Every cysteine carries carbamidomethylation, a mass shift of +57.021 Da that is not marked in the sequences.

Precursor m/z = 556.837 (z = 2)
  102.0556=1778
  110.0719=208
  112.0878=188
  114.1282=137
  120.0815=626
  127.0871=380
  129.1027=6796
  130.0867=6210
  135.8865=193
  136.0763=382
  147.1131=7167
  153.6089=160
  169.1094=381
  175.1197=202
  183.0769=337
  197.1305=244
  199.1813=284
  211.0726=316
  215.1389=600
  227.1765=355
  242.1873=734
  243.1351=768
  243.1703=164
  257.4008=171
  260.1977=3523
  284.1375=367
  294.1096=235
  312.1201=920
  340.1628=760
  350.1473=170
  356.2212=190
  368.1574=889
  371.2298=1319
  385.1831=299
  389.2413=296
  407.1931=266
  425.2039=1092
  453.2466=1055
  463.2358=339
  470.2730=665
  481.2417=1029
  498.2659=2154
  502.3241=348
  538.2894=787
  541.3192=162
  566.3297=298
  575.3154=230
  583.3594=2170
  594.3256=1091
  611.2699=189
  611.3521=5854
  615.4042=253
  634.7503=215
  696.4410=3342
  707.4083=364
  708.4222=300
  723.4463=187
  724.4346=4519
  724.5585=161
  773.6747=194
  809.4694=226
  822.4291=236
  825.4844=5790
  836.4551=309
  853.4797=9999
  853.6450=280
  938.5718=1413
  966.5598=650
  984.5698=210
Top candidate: KAVPQSLELK (prob. 0.99)
Molecular formula: C50H89N13O15 | Monoisotopic mass: 1111.6601 Da | Explained intensity: 78% | From protein: Primary cilium assembly protein FAM149B1 (FAM149B1, Q96BN6) | Species: Homo sapiens | Neutral mass: 1111.659 Da
Peaks accounted for: 853.4797 b8; 147.1131 y1; 129.1027 y1-H2O; 130.0867 y1-NH3; 611.3521 b6; 825.4844 a8; 724.4346 b7; 260.1977 y2; 696.4410 a7; 583.3594 a6; 102.0556 immonium E; 938.5718 a9; 371.2298 y3-H2O; 594.3256 b6-NH3; 243.1351 internal LE; 242.1873 y2-H2O; 966.5598 b9; 215.1389 internal LE-CO; 707.4083 b7-NH3; 502.3241 y4; 836.4551 b8-NH3; 389.2413 y3; 197.1305 internal VP; 984.5698 y9; 356.2212 internal LEL; 243.1703 y2-NH3

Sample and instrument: Sample source (organism): Homo sapiens. Digestion protease: trypsin. Acquisition: HCD on Q Exactive.